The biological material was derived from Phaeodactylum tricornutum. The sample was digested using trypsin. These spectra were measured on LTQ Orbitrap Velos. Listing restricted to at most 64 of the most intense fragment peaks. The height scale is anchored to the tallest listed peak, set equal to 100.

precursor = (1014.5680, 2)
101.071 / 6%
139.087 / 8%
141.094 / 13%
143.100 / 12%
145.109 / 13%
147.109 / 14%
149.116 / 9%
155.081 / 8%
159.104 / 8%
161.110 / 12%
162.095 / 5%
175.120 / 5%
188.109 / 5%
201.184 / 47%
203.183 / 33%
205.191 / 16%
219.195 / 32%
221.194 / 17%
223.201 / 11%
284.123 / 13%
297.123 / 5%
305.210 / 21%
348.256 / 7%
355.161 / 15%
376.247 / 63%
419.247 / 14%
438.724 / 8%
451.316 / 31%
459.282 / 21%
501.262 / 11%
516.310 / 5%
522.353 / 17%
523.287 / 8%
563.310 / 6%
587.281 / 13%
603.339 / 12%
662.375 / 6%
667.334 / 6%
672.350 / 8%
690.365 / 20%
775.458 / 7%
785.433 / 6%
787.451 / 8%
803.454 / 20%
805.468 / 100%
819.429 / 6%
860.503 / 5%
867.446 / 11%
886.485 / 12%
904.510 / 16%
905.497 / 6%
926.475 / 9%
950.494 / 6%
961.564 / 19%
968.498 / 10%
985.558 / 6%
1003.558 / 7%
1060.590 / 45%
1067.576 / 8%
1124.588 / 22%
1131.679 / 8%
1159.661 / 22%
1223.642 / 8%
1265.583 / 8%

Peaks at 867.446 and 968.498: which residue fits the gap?
The interval measures 101.052 and matches threonine (T), residue mass 101.048.

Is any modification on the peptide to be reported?
Yes, the following: an iTRAQ 8-plex tag on the N-terminus, oxidation on M2 and an iTRAQ 8-plex tag on K15.

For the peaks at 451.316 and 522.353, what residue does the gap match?
The peaks are 71.037 apart, matching alanine (A) with residue mass 71.037.

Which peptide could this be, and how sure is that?
[+304.2054]-AM[+15.9949]GSSLTVGVPGEAK[+304.2054], firm, 99%

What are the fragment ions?
284.123,int(PGE)
305.210,tag ion
348.256,a(1)+
355.161,int(PGEA)
376.247,b(1)+
451.316,y(1)+
459.282,b(2)-CH4SO+
516.310,b(3)-CH4SO+
522.353,y(2)+
523.287,b(2)+
603.339,b(4)-CH4SO+
667.334,b(4)+
690.365,b(5)-CH4SO+
787.451,y(5)-H2O+
803.454,b(6)-CH4SO+
805.468,y(5)+
867.446,b(6)+
950.494,b(7)-H2O+
961.564,y(7)+
968.498,b(7)+
1060.590,b(9)-CH4SO+
1067.576,b(8)+
1124.588,b(9)+
1159.661,b(10)-CH4SO+
1223.642,b(10)+

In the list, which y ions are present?
y1, y2, y5 and y7.

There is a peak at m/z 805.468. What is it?
The identity of the m/z 805.468 peak is y(5)+: the last 5 residues (PGEAK), charge 1+.

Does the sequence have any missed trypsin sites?
None present.

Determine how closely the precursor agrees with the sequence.
The m/z should be 1014.5664 in theory, so the error is +1.6 ppm.